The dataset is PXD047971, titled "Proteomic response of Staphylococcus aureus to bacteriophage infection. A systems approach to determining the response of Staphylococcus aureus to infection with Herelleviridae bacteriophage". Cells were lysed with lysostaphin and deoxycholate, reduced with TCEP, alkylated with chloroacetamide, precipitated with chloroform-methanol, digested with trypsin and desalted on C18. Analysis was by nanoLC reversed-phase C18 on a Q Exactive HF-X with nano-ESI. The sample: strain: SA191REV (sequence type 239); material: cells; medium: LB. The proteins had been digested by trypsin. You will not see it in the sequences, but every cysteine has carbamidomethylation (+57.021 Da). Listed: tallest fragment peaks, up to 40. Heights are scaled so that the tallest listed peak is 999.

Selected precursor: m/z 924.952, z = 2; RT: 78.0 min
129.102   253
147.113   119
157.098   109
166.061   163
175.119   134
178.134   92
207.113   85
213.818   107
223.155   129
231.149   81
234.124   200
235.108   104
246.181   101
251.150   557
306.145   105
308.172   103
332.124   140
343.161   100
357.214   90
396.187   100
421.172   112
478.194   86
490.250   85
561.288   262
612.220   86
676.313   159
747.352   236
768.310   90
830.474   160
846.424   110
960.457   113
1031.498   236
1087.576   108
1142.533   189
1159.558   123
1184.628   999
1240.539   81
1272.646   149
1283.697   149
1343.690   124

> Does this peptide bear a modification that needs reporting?
The answer is no.

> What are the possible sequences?
GVDSFAIQANVADADEVK 0.99

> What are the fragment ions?
129.10 -> a2, 147.11 -> y1, 157.10 -> b2, 246.18 -> y2, 306.15 -> internal SFA, 357.21 -> y3-H2O, 421.17 -> internal DSFA, 490.25 -> y4, 561.29 -> y5, 676.31 -> y6, 747.35 -> y7, 846.42 -> y8, 960.46 -> y9, 1031.50 -> y10, 1142.53 -> y11-NH3, 1159.56 -> y11, 1272.65 -> y12, 1343.69 -> y13
Likely interfering peptide: LHGQSSIGVGGHMNDVPGAESINEVLR, 3+, precursor 925.13. Ions: 175.12 -> y1, 251.15 -> b2, 308.17 -> b3, 830.47 -> y7, 1087.58 -> y10, 1184.63 -> y11, 1283.70 -> y12